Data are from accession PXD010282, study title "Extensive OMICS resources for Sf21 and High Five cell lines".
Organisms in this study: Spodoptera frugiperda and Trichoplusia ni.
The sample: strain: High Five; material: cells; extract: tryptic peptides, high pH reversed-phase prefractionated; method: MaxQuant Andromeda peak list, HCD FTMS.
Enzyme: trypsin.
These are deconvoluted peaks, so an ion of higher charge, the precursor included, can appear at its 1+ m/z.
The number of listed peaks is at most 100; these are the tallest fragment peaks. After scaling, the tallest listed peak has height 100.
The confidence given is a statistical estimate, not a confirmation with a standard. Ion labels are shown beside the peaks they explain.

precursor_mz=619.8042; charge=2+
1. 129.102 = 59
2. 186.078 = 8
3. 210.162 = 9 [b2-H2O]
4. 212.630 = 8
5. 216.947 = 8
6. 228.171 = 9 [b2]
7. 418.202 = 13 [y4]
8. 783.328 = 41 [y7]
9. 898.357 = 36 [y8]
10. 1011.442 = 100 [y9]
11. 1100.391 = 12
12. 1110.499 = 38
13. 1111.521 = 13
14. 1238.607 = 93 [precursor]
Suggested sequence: KVIDYSDEGGR, probability 99%
Molecular formula: C52H83N15O20
Theoretical neutral mass: 1237.5939 Da
Precursor error: -0.0 ppm
Bonds covered: 4 of 10
Protein: ATP-dependent helicase brm (LOC113492515, A0A7E5VBY5)
Protein positions: 1525-1535
Taxon: Trichoplusia ni
Precursor neutral mass: 1237.594 Da
Order not fixed by the main ion series: K1-V2, Y5-D7, E8-R11